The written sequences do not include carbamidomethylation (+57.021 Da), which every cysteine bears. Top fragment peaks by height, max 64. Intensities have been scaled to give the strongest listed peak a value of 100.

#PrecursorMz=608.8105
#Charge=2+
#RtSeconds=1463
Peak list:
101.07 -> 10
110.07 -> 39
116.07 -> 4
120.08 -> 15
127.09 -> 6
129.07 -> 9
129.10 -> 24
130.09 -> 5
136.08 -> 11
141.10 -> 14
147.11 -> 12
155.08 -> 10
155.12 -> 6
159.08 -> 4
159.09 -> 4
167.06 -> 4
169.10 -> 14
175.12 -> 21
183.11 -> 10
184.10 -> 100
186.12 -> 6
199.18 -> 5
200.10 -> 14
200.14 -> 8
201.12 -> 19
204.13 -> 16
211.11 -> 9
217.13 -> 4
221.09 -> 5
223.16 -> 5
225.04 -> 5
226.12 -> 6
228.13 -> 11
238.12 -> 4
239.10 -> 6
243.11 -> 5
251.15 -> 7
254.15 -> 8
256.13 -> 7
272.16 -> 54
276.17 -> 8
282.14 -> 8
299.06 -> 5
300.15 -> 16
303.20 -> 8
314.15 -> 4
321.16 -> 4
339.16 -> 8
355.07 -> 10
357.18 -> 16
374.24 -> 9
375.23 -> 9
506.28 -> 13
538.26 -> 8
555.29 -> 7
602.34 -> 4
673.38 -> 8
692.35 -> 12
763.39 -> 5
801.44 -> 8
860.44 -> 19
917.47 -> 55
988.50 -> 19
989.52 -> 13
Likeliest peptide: K[Succinyl]AGPAWMVTR - firm, 99%
Modified residues: succinylation on K1; Elemental formula: C54H85N15O15S; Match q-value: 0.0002; Neutral mass: 1215.606 Da; Order not shown by the fragments: none
Fragment ions: y8 917.47, a2 272.16, y1 175.12, y7 860.44, a1 201.12, y9 988.50, b3 357.18, b2 300.15, y4 506.28, y5 692.35, y3 375.23, b2-H2O 282.14, y2 276.17, b3-H2O 339.16, internal AGP 226.12, y6 763.39, imm W 159.09

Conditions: Source species: Mus musculus. Protease: trypsin. MS2 spectra: HCD, acquired on Q Exactive HF.